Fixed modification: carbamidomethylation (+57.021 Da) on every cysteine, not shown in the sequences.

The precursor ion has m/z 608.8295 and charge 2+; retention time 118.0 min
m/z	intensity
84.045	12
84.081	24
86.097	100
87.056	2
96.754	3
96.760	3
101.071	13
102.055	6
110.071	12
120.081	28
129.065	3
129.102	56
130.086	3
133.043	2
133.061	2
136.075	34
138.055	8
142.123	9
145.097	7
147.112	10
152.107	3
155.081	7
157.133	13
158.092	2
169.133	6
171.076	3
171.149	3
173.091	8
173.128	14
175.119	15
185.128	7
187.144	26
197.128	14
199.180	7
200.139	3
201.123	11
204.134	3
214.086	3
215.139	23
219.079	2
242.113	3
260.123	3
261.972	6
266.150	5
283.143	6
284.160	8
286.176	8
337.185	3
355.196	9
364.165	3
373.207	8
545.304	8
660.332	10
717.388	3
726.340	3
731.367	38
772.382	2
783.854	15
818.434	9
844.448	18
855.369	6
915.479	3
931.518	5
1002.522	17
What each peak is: 175.119 = y1+ +R | 545.304 = y4+ +EQI | 660.332 = y5+ +D | 731.367 = y6+ +A | 844.448 = y7+ +L | 1002.522 = y9+ +SA | 215.139 = b2+ +LT | 373.207 = b4+ +SA | 158.092 = y1-NH3+ | 197.128 = b2-H2O+ | 284.160 = b3-H2O+ | 355.196 = b4-H2O+ | 187.144 = a2+ | 157.133 = int(AL-CO) | 185.128 = int(AL) | 242.113 = int(TSA-H2O) | 260.123 = int(TSA) | 84.045 = immonium E-H2O | 86.097 = immonium L/I | 101.071 = immonium Q | 102.055 = immonium E
Peptide call: LTSALADEQIR (almost certain, 99%)
Modifications: none
Elemental formula: C51H89N15O19
Theoretical neutral mass: 1215.6459 Da
Error: -1.2 ppm
Backbone bonds with an ion: 6 of 10
Order not fixed by the main ion series: L1-T2, S3-A4, E8-I10

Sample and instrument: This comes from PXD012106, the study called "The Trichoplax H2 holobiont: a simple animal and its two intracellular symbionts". The origin of the sample is Trichoplax sp. H2. Experimental condition: material: whole animals. Enzyme used for proteolysis: trypsin. The spectra come from Q Exactive, and fragmentation was by HCD.